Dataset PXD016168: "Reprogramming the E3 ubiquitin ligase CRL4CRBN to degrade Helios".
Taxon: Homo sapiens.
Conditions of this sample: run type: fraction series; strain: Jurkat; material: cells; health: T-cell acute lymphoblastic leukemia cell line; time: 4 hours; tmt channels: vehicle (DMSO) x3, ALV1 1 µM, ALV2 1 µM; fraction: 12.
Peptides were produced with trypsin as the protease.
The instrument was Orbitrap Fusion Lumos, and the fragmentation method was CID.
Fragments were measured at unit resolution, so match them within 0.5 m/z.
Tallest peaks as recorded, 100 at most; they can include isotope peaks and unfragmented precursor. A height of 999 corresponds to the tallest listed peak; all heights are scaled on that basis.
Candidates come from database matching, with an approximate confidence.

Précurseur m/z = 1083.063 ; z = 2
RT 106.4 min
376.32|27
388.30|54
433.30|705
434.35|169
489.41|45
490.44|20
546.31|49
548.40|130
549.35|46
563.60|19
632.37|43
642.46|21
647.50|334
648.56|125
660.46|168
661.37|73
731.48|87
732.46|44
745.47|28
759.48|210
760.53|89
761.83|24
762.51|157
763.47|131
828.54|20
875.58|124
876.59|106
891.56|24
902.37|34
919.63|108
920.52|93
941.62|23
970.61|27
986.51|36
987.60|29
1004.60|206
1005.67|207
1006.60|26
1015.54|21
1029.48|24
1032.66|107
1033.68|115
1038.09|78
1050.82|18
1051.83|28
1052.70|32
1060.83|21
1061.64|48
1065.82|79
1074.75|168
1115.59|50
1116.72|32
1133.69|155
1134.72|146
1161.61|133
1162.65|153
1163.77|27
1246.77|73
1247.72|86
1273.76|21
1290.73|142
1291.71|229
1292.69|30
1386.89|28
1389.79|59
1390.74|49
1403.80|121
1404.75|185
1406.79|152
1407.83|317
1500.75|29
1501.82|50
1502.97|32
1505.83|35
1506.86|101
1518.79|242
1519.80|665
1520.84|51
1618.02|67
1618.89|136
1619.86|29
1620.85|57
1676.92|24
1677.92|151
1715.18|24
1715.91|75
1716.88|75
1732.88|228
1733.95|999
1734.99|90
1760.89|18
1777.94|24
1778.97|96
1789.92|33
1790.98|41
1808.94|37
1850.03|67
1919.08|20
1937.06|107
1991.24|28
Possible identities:
* (tmt)-SATGNVC(cam)IEEIDVDGK(tmt): 99%
PTMs: a TMT 6/10/11-plex tag on the N-terminus, carbamidomethylation on C7 and a TMT 6/10/11-plex tag on K16
Monoisotopic mass: 2164.1087 Da
Share of listed intensity explained: 50%
Cleavages seen: 14 of 15
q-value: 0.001
Source protein: Lamin-B1 (LMNB1, P20700)
Position in protein: 437-452
Taxon: Homo sapiens
Termini: one end was not made by the enzyme
Ions assigned: 376.32 -> y1 | 388.30 -> b2 | 433.30 -> y2 | 434.35 -> y2 iso1 | 489.41 -> b3 | 490.44 -> b3 iso1 | 546.31 -> b4 | 548.40 -> y3 | 549.35 -> y3 iso1 | 632.37 -> a5 | 642.46 -> b5-H2O | 647.50 -> y4 | 648.56 -> y4 iso1 | 660.46 -> b5 | 661.37 -> b5 iso1 | 731.48 -> a6 | 745.47 -> y5-NH3 | 759.48 -> b6 | 760.53 -> b6 iso1 | 762.51 -> y5 | 875.58 -> y6 | 891.56 -> a7 | 902.37 -> b7-NH3 | 919.63 -> b7 | 986.51 -> y7-H2O | 1004.60 -> y7 | 1015.54 -> b8-NH3 | 1032.66 -> b8 | 1115.59 -> y8-H2O | 1133.69 -> y8 | 1161.61 -> b9 | 1246.77 -> y9 | 1273.76 -> b10-NH3 | 1290.73 -> b10 | 1386.89 -> b11-NH3 | 1389.79 -> y10-NH3 | 1390.74 -> y10-NH3 iso1 | 1403.80 -> b11 | 1406.79 -> y10 | 1500.75 -> b12-H2O | 1501.82 -> b12-NH3 | 1502.97 -> b12-NH3 iso1 | 1505.83 -> y11 | 1518.79 -> b12 | 1618.02 -> b13 | 1676.92 -> y13 | 1715.91 -> b14-NH3 | 1716.88 -> b14-NH3 iso1 | 1732.88 -> b14 | 1760.89 -> y14-NH3 | 1777.94 -> y14 | 1789.92 -> b15 | 1790.98 -> b15 iso1